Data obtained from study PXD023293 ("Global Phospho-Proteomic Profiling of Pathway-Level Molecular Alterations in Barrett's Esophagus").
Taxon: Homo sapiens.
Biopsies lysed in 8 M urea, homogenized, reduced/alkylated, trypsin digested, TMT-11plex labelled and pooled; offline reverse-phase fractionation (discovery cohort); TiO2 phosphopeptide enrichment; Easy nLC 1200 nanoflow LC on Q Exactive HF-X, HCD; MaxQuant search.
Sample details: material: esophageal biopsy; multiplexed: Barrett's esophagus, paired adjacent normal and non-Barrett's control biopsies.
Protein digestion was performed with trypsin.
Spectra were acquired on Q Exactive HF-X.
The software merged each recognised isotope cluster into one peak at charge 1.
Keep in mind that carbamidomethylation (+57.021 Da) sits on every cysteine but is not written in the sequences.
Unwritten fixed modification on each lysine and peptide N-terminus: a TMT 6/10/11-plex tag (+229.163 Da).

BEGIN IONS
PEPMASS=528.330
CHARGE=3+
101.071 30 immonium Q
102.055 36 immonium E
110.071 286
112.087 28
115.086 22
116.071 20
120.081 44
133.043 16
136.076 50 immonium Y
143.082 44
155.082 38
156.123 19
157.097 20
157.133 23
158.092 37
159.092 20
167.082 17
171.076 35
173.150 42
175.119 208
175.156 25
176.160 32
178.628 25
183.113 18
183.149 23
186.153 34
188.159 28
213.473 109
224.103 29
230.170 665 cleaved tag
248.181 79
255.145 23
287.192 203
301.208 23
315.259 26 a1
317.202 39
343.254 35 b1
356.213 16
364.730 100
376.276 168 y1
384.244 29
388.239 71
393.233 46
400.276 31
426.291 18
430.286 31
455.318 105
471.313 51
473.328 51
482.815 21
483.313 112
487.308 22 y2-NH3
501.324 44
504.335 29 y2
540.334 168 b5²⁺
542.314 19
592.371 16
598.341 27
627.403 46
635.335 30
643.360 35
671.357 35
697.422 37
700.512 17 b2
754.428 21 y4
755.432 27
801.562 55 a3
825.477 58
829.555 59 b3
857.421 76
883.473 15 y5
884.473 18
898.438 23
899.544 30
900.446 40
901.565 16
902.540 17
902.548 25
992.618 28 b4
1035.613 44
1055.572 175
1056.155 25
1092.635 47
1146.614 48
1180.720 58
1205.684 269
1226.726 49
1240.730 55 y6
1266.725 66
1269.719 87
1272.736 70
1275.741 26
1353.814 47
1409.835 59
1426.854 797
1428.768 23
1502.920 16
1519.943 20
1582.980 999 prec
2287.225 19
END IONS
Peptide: LKEYSQK, 90%
Formula: C64[13C]12H126N13[15N]3O19
Theoretical neutral mass: 1581.9699 Da
Backbone bonds with an ion: 6 of 6
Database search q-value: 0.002
Taxon: Homo sapiens
Precursor neutral mass: 1581.968 Da
Residues whose order the peaks leave open: none